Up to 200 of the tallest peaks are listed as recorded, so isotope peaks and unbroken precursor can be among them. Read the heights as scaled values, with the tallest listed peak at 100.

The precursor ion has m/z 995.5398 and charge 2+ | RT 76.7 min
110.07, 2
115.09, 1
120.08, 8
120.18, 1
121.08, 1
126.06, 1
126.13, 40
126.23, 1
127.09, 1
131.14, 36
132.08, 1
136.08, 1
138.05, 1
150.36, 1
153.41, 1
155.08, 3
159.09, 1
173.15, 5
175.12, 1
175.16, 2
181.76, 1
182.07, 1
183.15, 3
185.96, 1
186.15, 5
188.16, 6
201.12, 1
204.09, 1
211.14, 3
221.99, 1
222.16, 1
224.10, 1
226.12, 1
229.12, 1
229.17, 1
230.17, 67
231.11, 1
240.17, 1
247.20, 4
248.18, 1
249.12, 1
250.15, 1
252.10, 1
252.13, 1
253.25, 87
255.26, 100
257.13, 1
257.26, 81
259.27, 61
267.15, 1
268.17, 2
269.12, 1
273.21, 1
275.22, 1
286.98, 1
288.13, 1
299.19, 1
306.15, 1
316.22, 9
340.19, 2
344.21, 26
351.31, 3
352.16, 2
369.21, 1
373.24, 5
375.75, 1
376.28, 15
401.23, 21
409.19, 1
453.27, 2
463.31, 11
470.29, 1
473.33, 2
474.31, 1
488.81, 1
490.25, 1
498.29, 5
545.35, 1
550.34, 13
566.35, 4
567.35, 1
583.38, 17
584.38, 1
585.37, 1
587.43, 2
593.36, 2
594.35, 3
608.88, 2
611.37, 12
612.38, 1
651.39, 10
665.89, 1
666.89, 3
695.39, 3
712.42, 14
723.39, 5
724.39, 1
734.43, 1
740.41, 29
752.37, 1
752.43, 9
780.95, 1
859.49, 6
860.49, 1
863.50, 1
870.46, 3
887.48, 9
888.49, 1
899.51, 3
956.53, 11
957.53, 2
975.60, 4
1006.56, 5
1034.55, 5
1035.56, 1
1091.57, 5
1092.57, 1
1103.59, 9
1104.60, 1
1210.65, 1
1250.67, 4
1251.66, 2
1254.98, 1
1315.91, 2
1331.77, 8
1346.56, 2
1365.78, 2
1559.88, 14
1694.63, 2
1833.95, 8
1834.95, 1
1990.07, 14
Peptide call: [TMT6plex]-NGPLEFFGFTTSSK[TMT6plex]
ID confidence: secure
Alternatives: none
Molecular formula: C87[13C]8H142N18[15N]2O26; Matched intensity: 49%; Bonds covered: 13 of 13; Protein: Cupin type-1 domain-containing protein (KIW84_076090, A0A9D4VX01); Species: Pisum sativum
Peak assignments: 120.08 = immonium F | 121.08 = immonium F isotope | 126.13 = reporter ion | 131.14 = reporter ion | 230.17 = cleaved tag | 268.17 = int. GPL | 288.13 = int. GFT-H2O | 306.15 = int. GFT | 316.22 = a1 | 340.19 = int. PLE | 344.21 = b1 | 352.16 = int. FFG | 373.24 = a2 | 376.28 = y1 | 401.23 = b2 | 463.31 = y2 | 470.29 = a3 | 498.29 = b3 | 550.34 = y3 | 583.38 = a4 | 584.38 = a4 isotope | 593.36 = b4-H2O | 594.35 = b4-NH3 | 611.37 = b4 | 612.38 = b4 isotope | 651.39 = y4 | 712.42 = a5 | 723.39 = b5-NH3 | 724.39 = b5-NH3 isotope | 734.43 = y5-H2O | 740.41 = b5 | 752.43 = y5 | 859.49 = a6 | 860.49 = a6 isotope | 870.46 = b6-NH3 | 887.48 = b6 | 888.49 = b6 isotope | 899.51 = y6 | 956.53 = y7 | 957.53 = y7 isotope | 1006.56 = a7 | 1034.55 = b7 | 1035.56 = b7 isotope | 1091.57 = b8 | 1092.57 = b8 isotope | 1103.59 = y8 | 1104.60 = y8 isotope | 1250.67 = y9 | 1990.07 = precursor

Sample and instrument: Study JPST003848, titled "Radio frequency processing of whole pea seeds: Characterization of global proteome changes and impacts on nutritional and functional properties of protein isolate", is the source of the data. The biological source of the sample is Lathyrus oleraceus subsp. oleraceus. Conditions of this sample: material: seed protein isolate. The proteins underwent trypsin digestion. What were the spectra measured on? Q Exactive.